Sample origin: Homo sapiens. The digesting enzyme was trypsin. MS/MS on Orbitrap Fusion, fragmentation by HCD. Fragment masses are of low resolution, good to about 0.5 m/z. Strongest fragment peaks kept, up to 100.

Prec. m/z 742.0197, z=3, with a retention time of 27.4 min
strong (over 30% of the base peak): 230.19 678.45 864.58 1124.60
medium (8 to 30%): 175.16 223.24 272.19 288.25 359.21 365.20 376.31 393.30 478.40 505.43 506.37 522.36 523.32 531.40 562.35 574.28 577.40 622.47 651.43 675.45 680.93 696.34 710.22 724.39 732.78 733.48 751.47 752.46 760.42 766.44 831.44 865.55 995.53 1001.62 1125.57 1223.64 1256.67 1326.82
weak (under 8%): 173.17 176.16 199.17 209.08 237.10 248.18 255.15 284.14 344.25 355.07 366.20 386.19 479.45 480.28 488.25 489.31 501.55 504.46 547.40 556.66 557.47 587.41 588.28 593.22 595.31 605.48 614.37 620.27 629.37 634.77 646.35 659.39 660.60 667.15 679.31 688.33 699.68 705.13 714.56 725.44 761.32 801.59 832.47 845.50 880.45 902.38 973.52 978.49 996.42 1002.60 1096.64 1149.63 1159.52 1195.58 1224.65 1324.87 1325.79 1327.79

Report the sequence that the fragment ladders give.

Since the precursor at m/z 742.0197 has charge 3+, its neutral mass is 2223.037 Da.

The y-ion series, read from the C-terminus, with a start of 19.018 (water plus a proton):
y1 175.16: +156.14 = R
y2 272.19: +97.03 = P
y4 523.32: +251.13 = a gap that could be H + N
y5 622.47: +99.15 = V
y6 751.47: +129.00 = E
y7 864.58: +113.11 = L/I
y8 1001.62: +137.04 = H
Remaining mass between the last y ion and MH+: 1222.42 = an unread stretch

b ions: N-terminus first, starting mass one proton (1.007):
b1 359.21: +358.20 = E with the terminal +229.16
b2 522.36: +163.15 = Y
b3 651.43: +129.07 = E
b4 766.44: +115.01 = D
b5 880.45: +114.01 = N
b6 995.53: +115.08 = D
b7 1124.60: +129.07 = E
b8 1223.64: +99.04 = V

Result: [+229.1629]-EYEDNDEVHLEV<251.13>PR, incomplete where a mass is shown. Read L as L or I.

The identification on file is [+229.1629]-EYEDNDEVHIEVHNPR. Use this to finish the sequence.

251.13 Da is HN, whose residues add up to 251.102.
Whole peptide: calculated 2223.040 Da, measured 2223.037.

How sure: 99%
What each peak is:
b15-H2O+++ or b15-NH3+++: 678.45
b7+: 1124.60
y7+: 864.58
b6+: 995.53
y6+: 751.47
y4-NH3+: 506.37
y5+: 622.47
y8+: 1001.62
b8+: 1223.64
b7+ isotope: 1125.57
b3+: 651.43
y1+: 175.16
b1+: 359.21
b4+: 766.44
y6+ isotope: 752.46
y2+: 272.19
b2+: 522.36
y4+: 523.32
y6++: 376.31
y6-H2O+: 733.48
y7+ isotope: 865.55
b9++: 680.93
b8+ isotope: 1224.65
y8++: 501.55
b6-NH3+: 978.49
b6+ isotope: 996.42
y8+ isotope: 1002.60
b5+: 880.45
b2-H2O+: 504.46